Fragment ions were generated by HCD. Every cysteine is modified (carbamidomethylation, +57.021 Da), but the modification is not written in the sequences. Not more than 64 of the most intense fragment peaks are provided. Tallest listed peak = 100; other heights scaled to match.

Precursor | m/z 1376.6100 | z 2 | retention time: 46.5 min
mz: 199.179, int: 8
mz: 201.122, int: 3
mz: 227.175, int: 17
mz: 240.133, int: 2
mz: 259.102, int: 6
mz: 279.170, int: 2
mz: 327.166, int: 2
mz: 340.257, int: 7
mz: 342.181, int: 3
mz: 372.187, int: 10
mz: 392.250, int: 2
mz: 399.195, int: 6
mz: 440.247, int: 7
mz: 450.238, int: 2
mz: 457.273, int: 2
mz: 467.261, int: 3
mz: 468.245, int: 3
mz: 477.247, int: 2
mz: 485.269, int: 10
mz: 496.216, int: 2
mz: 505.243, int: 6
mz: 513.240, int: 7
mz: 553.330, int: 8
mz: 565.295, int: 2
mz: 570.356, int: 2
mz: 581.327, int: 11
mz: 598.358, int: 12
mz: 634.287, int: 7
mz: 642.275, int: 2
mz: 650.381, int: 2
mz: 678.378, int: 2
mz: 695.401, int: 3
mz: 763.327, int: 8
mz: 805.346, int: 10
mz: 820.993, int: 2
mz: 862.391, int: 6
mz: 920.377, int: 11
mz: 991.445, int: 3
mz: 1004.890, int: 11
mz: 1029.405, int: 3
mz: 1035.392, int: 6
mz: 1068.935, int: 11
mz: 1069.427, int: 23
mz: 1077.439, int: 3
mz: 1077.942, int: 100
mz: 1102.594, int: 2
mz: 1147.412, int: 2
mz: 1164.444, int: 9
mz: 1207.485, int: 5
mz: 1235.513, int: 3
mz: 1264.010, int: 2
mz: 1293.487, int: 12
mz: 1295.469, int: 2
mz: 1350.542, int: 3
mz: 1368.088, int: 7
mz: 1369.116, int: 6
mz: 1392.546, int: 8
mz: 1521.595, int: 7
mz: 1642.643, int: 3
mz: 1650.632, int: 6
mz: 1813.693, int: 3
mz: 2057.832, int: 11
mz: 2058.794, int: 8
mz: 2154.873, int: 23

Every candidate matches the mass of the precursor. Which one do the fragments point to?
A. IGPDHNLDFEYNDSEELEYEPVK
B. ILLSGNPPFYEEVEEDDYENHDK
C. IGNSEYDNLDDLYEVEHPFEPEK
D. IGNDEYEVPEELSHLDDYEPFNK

B, which is ILLSGNPPFYEEVEEDDYENHDK. The number of matched b and y ions is 2 for A, 21 for B, 1 for C and 0 for D.

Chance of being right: 0.99
Peak identities: 199.179: a2+ | 201.122: internal LS | 227.175: b2+ | 259.102: internal SGN | 340.257: b3+ | 342.181: internal PPF | 372.187: internal LSGN | 399.195: y3+ | 496.216: y4-NH3+ | 505.243: internal PPFY | 513.240: y4+ | 570.356: a6+ | 581.327: b6-NH3+ | 598.358: b6+ | 634.287: internal PPFYE | 642.275: y5+ | 678.378: b7-NH3+ | 695.401: b7+ | 763.327: internal PPFYEE | 805.346: y6+ | 920.377: y7+ | 1029.405: y16++ | 1035.392: y8+ | 1068.935: y17-H2O++ | 1069.427: y17-NH3++ | 1077.942: y17++ | 1102.594: b10+ | 1147.412: y9-NH3+ | 1164.444: y9+ | 1293.487: y10+ | 1368.088: precursor-NH3++ | 1392.546: y11+ | 1521.595: y12+ | 1650.632: y13+ | 1813.693: y14+ | 2057.832: y16+ | 2154.873: y17+